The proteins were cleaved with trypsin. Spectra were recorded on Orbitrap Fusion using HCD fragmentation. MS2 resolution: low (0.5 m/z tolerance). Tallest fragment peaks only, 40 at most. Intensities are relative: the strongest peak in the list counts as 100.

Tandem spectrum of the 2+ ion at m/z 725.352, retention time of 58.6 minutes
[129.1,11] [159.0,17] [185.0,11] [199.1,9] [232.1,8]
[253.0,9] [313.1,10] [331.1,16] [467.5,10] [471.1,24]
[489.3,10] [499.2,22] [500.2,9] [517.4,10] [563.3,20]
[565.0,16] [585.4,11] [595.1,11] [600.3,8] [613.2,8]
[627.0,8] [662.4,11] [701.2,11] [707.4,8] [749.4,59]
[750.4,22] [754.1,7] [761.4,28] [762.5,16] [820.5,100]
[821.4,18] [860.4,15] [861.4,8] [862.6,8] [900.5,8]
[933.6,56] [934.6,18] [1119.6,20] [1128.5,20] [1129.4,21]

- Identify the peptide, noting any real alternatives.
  {"ESNWLASVTTEGR": "firm, 99%"}

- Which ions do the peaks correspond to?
  159.0 (W immonium), 199.1 (b(2)-H2O), 232.1 (y(2)), 313.1 (b(3)-H2O), 331.1 (b(3)), 467.5 (y(9)++), 489.3 (a(4)), 499.2 (b(4)-H2O), 517.4 (b(4)), 563.3 (y(5)), 613.2 (b(5)-NH3), 662.4 (y(6)), 749.4 (y(7)), 750.4 (y(7) 13C), 820.5 (y(8)), 821.4 (y(8) 13C), 933.6 (y(9)), 934.6 (y(9) 13C), 1119.6 (y(10))

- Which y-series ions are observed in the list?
  y2, y5, y6, y7, y8, y9 and y10.

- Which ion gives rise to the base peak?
  m/z 820.5 = y(8); the last 8 residues (ASVTTEGR), charge 1+.